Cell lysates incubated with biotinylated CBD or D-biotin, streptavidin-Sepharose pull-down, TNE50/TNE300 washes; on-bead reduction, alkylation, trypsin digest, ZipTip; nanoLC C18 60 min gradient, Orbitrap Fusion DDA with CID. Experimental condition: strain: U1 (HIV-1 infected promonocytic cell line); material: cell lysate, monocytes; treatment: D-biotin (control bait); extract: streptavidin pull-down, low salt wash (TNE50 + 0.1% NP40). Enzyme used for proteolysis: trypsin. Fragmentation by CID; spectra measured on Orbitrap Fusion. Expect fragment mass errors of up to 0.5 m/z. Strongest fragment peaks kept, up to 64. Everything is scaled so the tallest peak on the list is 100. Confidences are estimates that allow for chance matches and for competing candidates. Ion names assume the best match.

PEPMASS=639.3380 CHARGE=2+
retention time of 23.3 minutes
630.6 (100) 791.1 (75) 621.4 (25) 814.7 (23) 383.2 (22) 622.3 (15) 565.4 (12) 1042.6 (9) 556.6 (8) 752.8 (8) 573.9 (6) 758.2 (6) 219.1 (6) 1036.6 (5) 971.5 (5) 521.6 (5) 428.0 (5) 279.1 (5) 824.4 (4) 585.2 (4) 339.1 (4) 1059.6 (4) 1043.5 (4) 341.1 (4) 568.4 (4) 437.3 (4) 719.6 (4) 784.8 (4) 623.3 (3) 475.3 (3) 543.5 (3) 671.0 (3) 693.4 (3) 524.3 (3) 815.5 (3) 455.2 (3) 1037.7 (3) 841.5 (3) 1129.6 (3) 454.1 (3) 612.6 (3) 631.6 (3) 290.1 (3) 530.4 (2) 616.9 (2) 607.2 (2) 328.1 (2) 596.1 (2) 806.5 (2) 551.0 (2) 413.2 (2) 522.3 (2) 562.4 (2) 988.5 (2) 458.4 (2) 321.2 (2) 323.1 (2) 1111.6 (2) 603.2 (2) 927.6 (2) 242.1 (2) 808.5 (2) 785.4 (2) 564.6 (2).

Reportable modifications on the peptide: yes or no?
No, none.

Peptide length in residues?
The peptide has 12 residues.

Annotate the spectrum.
y(2): 219.1
y(4): 437.3
y(6): 565.4
y(7): 693.4
y(8): 806.5
y(10): 1036.6
b(5): 585.2
b(8): 841.5
b(9): 988.5
b(10): 1059.6
b(3)-H2O: 339.1
b(4)-H2O: 454.1
b(4)-NH3: 455.2
b(5)-NH3: 568.4
b(8)-NH3: 824.4
b(9)-NH3: 971.5
b(10)-NH3: 1042.6
b(11)-NH3: 1129.6
prec-H2O²⁺: 630.6
y(10) isotope: 1037.7
b(10)-NH3 isotope: 1043.5

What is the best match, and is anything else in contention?
QLDDLKGAFASL, 0.99

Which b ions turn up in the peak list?
b5, b8, b9 and b10.

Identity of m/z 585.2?
m/z 585.2 corresponds to b(5), i.e. the first 5 residues (QLDDL), charge 1+.

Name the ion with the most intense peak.
That's prec-H2O²⁺ at m/z 630.6, in other words the whole peptide after loss of water.

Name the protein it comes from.
Hemoglobin fetal subunit beta (P02081, Bos taurus), residues 76 to 87.